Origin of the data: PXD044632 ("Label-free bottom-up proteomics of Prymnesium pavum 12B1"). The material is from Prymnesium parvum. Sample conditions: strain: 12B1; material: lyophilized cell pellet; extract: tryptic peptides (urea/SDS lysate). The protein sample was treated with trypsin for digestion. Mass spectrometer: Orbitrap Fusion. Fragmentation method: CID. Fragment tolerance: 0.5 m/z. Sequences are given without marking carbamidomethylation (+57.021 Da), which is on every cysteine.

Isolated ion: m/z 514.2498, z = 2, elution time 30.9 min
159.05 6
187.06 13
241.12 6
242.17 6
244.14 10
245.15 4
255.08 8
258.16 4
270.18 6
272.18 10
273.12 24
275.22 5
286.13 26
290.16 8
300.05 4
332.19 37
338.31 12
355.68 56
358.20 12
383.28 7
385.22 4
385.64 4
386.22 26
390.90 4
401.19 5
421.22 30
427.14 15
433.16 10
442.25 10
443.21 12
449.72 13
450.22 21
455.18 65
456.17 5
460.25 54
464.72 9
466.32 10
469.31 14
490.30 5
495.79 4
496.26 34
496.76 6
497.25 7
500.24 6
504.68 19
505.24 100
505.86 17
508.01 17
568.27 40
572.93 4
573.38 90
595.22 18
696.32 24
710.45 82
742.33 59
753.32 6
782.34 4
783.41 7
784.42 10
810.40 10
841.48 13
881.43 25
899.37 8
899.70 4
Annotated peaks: 505.24: prec-H2O²⁺, 573.38: y6, 710.45: y7, 455.18: b4, 355.68: y7²⁺, 460.25: y5, 568.27: b5, 332.19: y4, 421.22: y8²⁺, 881.43: b9, 696.32: b6, 427.14: a4, 187.06: b2, 841.48: y8, 443.21: y5-NH3, 442.25: y5-H2O, 810.40: b8, 464.72: y9²⁺, 290.16: a3, 753.32: b7, 159.05: a2, 275.22: y3, 456.17: b4 isotope, 782.34: a8, 258.16: y3-NH3, 300.05: b3-H2O
Best match: [+27.9949]-ASMHLQGGAK
Estimated probability: 85%
Modified residues: formylation on the N-terminus; Error: -6.4 ppm; Bonds covered: 9 of 9; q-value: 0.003; Observed mass: 1026.485 Da; Residues whose order the peaks leave open: none